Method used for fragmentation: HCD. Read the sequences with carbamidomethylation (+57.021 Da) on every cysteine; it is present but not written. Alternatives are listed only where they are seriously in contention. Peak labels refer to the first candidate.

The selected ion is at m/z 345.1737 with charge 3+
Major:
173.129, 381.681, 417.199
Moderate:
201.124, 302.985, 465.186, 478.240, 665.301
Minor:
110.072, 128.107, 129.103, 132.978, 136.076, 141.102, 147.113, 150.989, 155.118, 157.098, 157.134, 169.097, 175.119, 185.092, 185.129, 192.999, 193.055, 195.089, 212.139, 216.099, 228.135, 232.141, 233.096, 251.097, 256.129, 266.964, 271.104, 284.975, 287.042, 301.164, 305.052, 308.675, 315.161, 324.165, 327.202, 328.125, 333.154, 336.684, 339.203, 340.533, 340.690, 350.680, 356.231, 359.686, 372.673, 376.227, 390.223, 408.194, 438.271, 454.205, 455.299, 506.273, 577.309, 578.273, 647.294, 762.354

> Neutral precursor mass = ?
1032.499 Da; that is (m/z − 1.00728) times 3.

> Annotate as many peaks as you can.
271.104 [y2] | 328.125 [y3] | 465.186 [y4] | 233.096 [y4²⁺] | 578.273 [y5] | 665.301 [y6] | 333.154 [y6²⁺] | 762.354 [y7] | 381.681 [y7²⁺] | 417.199 [y8²⁺] | 201.124 [b2] | 647.294 [y6-H2O] | 372.673 [y7-H2O²⁺] | 408.194 [y8-H2O²⁺] | 173.129 [a2] | 141.102 [AP-CO internal] | 157.098 [PS-CO internal] | 157.134 [LA-CO internal] | 169.097 [AP internal] | 185.092 [PS internal] | 185.129 [LA internal] | 195.089 [HG internal] | 256.129 [APS internal] | 110.072 [imm H]

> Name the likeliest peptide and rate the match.
SLAPSIHGHD (0.99)

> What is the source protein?
DNA replication licensing factor MCM3 (MCM3, P25205), residues 302 to 311.

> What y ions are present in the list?
y2, y3, y4, y5, y6, y7 and y8.

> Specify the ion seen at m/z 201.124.
The ion at m/z 201.124 is b2, corresponding to the first 2 residues (SL), charge 1+.

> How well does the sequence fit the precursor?
The calculated m/z equals 345.1736; accordingly, the error equals +0.4 ppm.